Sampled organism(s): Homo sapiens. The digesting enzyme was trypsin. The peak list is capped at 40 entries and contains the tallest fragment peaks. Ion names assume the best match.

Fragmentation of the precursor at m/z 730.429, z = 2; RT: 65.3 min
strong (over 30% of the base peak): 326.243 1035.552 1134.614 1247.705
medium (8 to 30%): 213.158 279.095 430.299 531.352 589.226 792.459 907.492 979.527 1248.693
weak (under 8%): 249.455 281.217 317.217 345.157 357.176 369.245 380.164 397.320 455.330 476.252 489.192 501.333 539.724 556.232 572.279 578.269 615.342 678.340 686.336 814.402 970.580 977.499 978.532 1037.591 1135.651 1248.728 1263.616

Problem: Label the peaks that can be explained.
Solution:
m/z 1035.552: y(10)
m/z 1134.614: y(11)
m/z 1247.705: y(12)
m/z 326.243: b(3)
m/z 213.158: b(2)
m/z 430.299: y(4)
m/z 907.492: y(8)
m/z 531.352: y(5)
m/z 792.459: y(7)
m/z 615.342: y(12)-H2O++
m/z 317.217: y(3)
m/z 476.252: internal-NFTL
m/z 978.532: y(9)

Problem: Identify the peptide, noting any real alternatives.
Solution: VLLVGADNFTLLGK 99%

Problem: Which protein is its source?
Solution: Large ribosomal subunit protein bL21m (MRPL21, Q7Z2W9), residues 133 to 146.

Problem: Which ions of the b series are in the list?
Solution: b2 and b3.